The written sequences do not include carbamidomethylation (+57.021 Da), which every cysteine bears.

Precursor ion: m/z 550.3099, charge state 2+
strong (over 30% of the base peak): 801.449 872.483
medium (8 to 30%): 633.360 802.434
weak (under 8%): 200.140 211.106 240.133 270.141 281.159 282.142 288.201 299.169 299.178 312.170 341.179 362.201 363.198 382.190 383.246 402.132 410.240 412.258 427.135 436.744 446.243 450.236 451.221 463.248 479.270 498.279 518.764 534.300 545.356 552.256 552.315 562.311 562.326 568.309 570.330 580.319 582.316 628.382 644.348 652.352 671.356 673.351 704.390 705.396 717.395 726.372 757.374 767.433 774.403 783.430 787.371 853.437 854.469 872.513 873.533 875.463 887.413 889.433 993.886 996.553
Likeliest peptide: NIAPAAVTGTGK
Assignment confidence: very strong
Competing matches: -
Modified residues: none | Protein match: Dihydrolipoyllysine-residue succinyltransferase component of 2-oxoglutarate dehydrogenase complex (SAMN05444388_101695, A0A1M5H4D8) | Protein positions: 140-151 | Protein's organism: Flavobacterium johnsoniae | Measured neutral mass: 1098.605 Da
What each peak is:
m/z 801.45: y9
m/z 872.48: y10
m/z 633.36: y7
m/z 299.17: b3
m/z 463.25: y5
m/z 200.14: a2
m/z 240.13: int APA
m/z 783.43: y9-H2O
m/z 704.39: y8
m/z 436.74: y10(2+)
m/z 362.20: y4
m/z 562.33: y6
m/z 211.11: b2-NH3
m/z 450.24: b5-NH3
m/z 854.47: y10-H2O
m/z 281.16: b3-H2O
m/z 282.14: b3-NH3

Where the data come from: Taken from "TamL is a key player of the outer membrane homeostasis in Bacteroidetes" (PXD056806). The sample was prepared from Flavobacterium johnsoniae. Sample details: medium: CYE medium. The protein sample was treated with trypsin for digestion. The mass spectrometer was timsTOF Pro.